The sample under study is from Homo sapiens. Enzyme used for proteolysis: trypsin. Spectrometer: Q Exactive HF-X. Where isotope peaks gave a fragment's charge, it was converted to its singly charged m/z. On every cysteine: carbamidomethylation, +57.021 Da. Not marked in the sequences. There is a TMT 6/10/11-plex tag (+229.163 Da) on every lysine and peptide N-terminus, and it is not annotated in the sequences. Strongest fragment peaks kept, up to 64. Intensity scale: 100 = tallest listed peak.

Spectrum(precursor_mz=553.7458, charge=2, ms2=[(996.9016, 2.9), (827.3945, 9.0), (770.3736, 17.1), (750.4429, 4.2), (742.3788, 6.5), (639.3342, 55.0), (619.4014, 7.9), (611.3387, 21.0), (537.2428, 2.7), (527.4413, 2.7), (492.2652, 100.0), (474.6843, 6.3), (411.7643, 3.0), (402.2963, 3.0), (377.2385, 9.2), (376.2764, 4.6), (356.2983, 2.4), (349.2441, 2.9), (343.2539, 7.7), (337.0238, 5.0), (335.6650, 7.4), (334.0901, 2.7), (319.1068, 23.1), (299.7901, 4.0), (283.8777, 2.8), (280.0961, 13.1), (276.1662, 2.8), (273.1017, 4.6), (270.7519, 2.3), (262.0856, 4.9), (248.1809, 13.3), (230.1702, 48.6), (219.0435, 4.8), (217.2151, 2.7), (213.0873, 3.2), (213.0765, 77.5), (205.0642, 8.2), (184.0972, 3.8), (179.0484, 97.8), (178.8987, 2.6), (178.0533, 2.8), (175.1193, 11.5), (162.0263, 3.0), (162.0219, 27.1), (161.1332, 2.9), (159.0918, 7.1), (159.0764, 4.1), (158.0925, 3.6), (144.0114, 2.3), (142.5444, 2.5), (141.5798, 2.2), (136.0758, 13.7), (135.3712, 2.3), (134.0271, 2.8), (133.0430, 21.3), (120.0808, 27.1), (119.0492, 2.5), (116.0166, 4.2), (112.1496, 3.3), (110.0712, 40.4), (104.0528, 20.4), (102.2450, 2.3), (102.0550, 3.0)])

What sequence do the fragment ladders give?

The precursor's neutral mass is 1105.477 Da, given m/z 553.7458 and charge 2+.

Start at 1.007 (a proton) and follow the b series from the N-terminus:
b1 377.2385: +376.2312 = F with the terminal +229.16
b2 492.2652: +115.0267 = D
b3 639.3342: +147.0690 = F
b4 770.3736: +131.0394 = M
b5 827.3945: +57.0209 = G
Delta (MH+ - H2O - last b): 261.08 = a gap that fits C(+57.02) + T, or M(+15.99) + N (order open)

So far the sequence reads FDFMG<261.08>, with masses in place of the unread parts.

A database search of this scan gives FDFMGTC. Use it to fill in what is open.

Gap 261.08 -> TC(cam) (261.078)
The whole peptide comes to 1105.478 Da, against 1105.477 measured.

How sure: secure, 99%
Ion assignments: 492.2652 is b2 | 179.0484 is y1 | 639.3342 is b3 | 230.1702 is tag ion | 120.0808 is imm. F | 319.1068 is y3-H2O | 133.0430 is imm. C(cam) | 611.3387 is a3 | 104.0528 is imm. M | 770.3736 is b4 | 280.0961 is y2 | 377.2385 is b1 | 827.3945 is b5 | 742.3788 is a4 | 262.0856 is y2-H2O | 159.0764 is internal GT | 349.2441 is a1